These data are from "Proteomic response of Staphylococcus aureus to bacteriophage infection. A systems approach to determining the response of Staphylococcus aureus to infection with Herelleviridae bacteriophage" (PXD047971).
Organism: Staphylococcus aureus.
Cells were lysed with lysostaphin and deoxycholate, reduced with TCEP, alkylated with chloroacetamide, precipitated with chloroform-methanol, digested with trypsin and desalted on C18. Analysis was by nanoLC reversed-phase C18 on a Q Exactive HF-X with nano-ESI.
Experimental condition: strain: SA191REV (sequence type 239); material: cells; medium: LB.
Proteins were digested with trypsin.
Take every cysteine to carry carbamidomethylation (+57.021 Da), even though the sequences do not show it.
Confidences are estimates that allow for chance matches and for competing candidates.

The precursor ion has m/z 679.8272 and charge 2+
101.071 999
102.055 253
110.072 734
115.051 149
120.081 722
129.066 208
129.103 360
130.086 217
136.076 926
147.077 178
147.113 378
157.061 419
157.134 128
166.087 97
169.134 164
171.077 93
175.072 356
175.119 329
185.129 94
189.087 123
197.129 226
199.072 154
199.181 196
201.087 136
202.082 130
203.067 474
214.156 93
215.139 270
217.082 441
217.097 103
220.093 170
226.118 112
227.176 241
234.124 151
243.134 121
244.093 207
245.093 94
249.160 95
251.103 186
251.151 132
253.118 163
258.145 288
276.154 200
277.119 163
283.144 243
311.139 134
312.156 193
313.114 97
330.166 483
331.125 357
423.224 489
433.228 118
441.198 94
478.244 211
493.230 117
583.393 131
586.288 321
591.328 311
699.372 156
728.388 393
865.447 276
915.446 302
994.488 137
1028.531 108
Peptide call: SDQLSELYFEK
Estimated confidence: 99%
PTMs: none
Molecular formula: C61H91N13O22
Matched intensity: 48%
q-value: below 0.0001
Observed mass: 1357.640 Da
Residues whose order the peaks leave open: S1-D2, S5-E6
Explained peaks: 101.071 -> Q immonium, 136.076 -> Y immonium, 120.081 -> F immonium, 423.224 -> y3, 330.166 -> internal-LSE, 203.067 -> b2, 147.113 -> y1, 129.103 -> y1-18, 331.125 -> b3, 175.072 -> a2, 586.288 -> y4, 915.446 -> y7, 258.145 -> y2-18, 102.055 -> E immonium, 130.086 -> y1-17, 276.154 -> y2, 312.156 -> internal-LSE-18, 699.372 -> y5, 493.230 -> internal-SELY, 1028.531 -> y8, 313.114 -> b3-18